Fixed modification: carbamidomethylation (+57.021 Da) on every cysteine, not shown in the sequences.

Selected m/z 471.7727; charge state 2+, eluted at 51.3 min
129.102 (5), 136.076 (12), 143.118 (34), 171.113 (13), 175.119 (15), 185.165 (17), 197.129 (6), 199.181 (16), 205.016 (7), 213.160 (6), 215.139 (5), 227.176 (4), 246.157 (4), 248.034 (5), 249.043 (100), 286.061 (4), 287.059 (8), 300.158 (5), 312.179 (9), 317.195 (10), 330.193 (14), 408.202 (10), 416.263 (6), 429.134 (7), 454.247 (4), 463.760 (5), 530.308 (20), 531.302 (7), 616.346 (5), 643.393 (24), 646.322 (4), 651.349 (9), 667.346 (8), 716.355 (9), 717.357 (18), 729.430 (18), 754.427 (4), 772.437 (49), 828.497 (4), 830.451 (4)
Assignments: y1 = 175.12 | y2 = 246.16 | y3 = 317.20 | y4 = 416.26 | y5 = 530.31 | y6 = 643.39 | y7 = 772.44 | b2 = 171.11 | b3 = 300.16 | y7-H2O = 754.43 | a2 = 143.12
Proposed peptides:
1) AVELNVAAR (almost certain, 99%)
Modified residues: none | Formula: C40H71N13O13 | Matched intensity: 36% | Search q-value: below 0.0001 | Neutral mass: 941.531 Da | Order not fixed by the main ion series: A1-V2

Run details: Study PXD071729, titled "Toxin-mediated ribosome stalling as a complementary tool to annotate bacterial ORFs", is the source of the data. The specimen is from Mycobacterium tuberculosis H37Rv. Protein digestion was performed with trypsin. The data come from Orbitrap Eclipse.